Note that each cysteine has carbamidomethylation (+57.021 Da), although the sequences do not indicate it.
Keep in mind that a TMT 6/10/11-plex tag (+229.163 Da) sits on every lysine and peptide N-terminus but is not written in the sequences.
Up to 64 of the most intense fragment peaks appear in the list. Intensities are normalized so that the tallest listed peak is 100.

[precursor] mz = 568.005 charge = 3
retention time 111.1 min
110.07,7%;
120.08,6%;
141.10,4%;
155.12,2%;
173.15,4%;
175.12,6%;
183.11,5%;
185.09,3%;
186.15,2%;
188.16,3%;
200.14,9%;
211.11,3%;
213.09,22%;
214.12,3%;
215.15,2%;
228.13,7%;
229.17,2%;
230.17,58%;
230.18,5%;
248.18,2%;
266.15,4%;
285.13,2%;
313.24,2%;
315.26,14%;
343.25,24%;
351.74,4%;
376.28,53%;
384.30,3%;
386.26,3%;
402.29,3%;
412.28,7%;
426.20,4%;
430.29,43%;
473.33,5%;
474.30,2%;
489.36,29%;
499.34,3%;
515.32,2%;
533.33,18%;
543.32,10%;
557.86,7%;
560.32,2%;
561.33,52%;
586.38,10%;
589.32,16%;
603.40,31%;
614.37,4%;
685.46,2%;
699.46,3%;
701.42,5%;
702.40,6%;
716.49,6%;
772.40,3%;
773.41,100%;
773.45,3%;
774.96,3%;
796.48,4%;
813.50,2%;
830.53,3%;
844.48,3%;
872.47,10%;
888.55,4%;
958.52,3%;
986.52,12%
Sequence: ISMPDVNLNLK
Reliability: 0.99
Chemical formula: C70[13C]8H134N16[15N]2O21S
Observed mass: 1700.993 Da
Fragment matches: 773.41 b5, 230.17 tag ion, 376.28 y1, 561.33 b3, 430.29 b2, 603.40 y3, 489.36 y2, 343.25 b1, 213.09 internal PD, 533.33 a3, 315.26 a1, 986.52 b7, 586.38 y3-NH3, 543.32 b3-H2O, 872.47 b6, 200.14 internal NL-CO, 228.13 internal NL, 412.28 b2-H2O, 716.49 y4, 426.20 internal PDVN, 214.12 internal VN, 402.29 a2, 958.52 a7, 830.53 y5, 185.09 internal PD-CO, 844.48 a6, 699.46 y4-NH3, 813.50 y5-NH3

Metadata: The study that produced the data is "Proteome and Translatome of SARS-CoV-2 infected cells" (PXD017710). The origin of the sample is Homo sapiens. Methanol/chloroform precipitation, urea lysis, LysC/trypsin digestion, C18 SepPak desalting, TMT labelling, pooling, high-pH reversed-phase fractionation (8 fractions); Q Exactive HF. Conditions of this sample: run type: fraction series; material: cells; fraction: 7. The protein sample was treated with trypsin for digestion. Spectra were recorded on Q Exactive HF using HCD fragmentation.